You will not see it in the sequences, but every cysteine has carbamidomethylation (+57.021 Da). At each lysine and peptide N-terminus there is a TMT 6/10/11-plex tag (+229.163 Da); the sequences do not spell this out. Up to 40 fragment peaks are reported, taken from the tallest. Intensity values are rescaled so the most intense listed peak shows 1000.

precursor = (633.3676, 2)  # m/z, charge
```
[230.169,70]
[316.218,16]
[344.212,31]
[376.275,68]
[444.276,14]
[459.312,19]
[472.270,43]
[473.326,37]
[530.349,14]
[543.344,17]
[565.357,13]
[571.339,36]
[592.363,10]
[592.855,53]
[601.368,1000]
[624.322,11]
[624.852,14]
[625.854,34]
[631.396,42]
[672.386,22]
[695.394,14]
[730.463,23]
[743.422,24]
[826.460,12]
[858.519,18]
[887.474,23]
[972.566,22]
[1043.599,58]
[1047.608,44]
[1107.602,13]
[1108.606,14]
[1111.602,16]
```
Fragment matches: 230.169: intact tag; 316.218: a1; 344.212: b1; 376.275: y1; 444.276: a2; 459.312: y2-CH4SO; 472.270: b2; 530.349: y3-CH4SO; 543.344: a3; 571.339: b3; 601.368: parent-CH4SO 2+; 624.852: parent-NH3 2+; 631.396: y4-CH4SO; 672.386: b4; 695.394: y4; 730.463: y5-CH4SO; 743.422: b5; 826.460: b6-CH4SO; 858.519: y6-CH4SO
First choice: NQVTAM[+15.9949]K
Reliability: 99%
Other contenders: nothing close
PTMs: oxidation on M6 | Explained intensity: 81% | Backbone bonds with an ion: 6 of 6 | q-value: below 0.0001 | Protein match: Dihydrolipoyl dehydrogenase (DLD, A0ABI7X6D9) | Precursor neutral mass: 1264.721 Da | Residues the ladder does not order: none

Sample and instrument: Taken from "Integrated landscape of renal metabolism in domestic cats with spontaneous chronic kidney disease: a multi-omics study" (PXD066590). Sample origin: Felis catus. Experimental condition: material: kidney cortex. The protease used was trypsin. Spectra were acquired on Orbitrap Fusion Lumos.